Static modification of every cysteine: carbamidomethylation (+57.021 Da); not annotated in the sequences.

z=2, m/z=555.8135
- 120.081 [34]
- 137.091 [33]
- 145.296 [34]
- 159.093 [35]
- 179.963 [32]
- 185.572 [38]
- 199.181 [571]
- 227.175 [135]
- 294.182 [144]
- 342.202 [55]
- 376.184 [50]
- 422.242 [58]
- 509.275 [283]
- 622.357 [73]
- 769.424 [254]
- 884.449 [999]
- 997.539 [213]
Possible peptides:
#1 LLDFISQFK 99%
Modified residues: none | Molecular formula: C54H83N11O14 | Calculated monoisotopic mass: 1109.6121 Da | Mass error: +0.3 ppm | Backbone bonds with an ion: 7 of 8 | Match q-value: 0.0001 | Stretches of unproven order: F8-K9
Marked peaks:
y2: 294.182
y3: 422.242
y4: 509.275
y5: 622.357
y6: 769.424
y7: 884.449
y8: 997.539
b2: 227.175
b3: 342.202
a2: 199.181
internal LDF: 376.184
immonium F: 120.081

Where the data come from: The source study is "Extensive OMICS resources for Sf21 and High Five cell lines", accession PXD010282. Species in the dataset: Spodoptera frugiperda and Trichoplusia ni. Sample details: strain: High Five; material: cells; extract: tryptic peptides, high pH reversed-phase prefractionated; method: MaxQuant Andromeda peak list, HCD FTMS. Digestion of the proteins employed trypsin. Charge deconvolution was applied to those fragments whose charge was readable.